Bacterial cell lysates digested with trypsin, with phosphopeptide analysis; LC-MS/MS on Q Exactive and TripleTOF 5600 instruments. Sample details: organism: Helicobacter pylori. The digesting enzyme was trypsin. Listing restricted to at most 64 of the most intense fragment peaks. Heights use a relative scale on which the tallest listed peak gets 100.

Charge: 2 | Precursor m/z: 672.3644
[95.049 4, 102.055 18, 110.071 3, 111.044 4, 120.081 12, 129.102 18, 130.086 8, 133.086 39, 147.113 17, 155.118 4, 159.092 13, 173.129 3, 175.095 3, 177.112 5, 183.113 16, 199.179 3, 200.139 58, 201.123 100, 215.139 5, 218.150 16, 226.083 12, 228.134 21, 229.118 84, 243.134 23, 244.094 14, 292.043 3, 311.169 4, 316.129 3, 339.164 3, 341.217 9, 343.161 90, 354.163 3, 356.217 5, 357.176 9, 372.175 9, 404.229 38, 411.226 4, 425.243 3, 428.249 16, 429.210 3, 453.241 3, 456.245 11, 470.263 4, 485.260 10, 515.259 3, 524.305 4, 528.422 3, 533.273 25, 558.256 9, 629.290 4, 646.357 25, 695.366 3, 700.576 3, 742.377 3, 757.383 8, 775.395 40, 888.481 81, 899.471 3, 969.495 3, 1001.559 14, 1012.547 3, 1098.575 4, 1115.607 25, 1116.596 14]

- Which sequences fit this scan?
  1. VENILEIEWAK (99%)

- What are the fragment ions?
  y1	147.113
y2	218.150
y3	404.229
y4	533.273
y5	646.357
y6	775.395
y7	888.481
y8	1001.559
y9	1115.607
b2	229.118
b3	343.161
b4	456.245
y1-H2O	129.102
y1-NH3	130.086
y2-H2O	200.139
y4-H2O	515.259
y6-H2O	757.383
y9-NH3	1098.575
a2	201.123
a4	428.249
internal LE-CO	215.139
internal EN-H2O	226.083
internal NI	228.134
internal LE	243.134
internal EN	244.094
internal EW	316.129
internal ENI-H2O	339.164
internal NIL	341.217
internal EIE-H2O	354.163
internal ILE	356.217
internal ENI	357.176
internal EIE	372.175
internal IEW	429.210
internal ENIL	470.263
internal LEIE	485.260
internal EIEW	558.256
E immonium	102.055
W immonium	159.092
y9 isotope	1116.596

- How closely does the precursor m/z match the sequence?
  Using the theoretical m/z of 672.3639, one obtains an error of +0.7 ppm.

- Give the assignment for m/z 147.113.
  At m/z 147.113: y1, corresponding to the last residue (K), charge 1+.

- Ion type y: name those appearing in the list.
  y1, y2, y3, y4, y5, y6, y7, y8 and y9.